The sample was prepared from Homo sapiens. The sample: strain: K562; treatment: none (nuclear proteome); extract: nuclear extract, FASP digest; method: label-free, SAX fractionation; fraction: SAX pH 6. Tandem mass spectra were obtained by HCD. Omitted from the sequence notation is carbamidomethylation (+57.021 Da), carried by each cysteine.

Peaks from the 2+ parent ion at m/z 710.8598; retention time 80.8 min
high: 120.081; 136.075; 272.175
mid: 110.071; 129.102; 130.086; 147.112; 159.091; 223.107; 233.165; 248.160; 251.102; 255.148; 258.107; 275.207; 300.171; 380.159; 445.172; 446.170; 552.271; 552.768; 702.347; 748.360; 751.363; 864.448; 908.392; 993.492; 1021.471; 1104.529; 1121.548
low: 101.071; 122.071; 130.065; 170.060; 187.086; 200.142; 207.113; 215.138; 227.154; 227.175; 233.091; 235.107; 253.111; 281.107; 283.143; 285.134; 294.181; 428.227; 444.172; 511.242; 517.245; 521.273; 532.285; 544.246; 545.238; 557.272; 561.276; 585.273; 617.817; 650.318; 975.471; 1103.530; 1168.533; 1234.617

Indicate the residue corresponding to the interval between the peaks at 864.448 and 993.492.
Subtraction gives 129.044, which matches the residue mass of glutamate (E) (129.043).

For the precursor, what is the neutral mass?
The calculation (m/z − 1.00728) × 2 returns 1419.705 Da.

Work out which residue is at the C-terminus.
Lysine, i.e. K.

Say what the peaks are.
147.112 y1 +K, 275.207 y2 +K, 521.273 y4 +MD, 650.318 y5 +E, 751.363 y6 +T, 864.448 y7 +I, 993.492 y8 +E, 1121.548 y9 +Q, 561.276 y9^2, 1234.617 y10 +I, 617.817 y10^2, 300.171 b2 +WI, 428.227 b3 +Q, 557.272 b4 +E, 129.102 y1-H2O, 130.086 y1-NH3, 975.471 y8-H2O, 1103.530 y9-H2O, 1104.529 y9-NH3, 552.271 y9-H2O^2, 552.768 y9-NH3^2, 272.175 a2, 702.347 prec-NH3^2, 215.138 int. IT, 258.107 int. QE, 101.071 imm(Q), 159.091 imm(W)

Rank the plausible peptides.
WIQEITEMDKK
Confidence: very high

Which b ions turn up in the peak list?
b2, b3 and b4.

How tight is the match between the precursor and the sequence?
Calc. m/z 710.8607, error -1.2 ppm.

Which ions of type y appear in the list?
y1, y2, y4, y5, y6, y7, y8, y9 and y10.

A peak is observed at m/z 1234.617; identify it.
Peak at m/z 1234.617, assigned y10: the last 10 residues (IQEITEMDKK), charge 1+.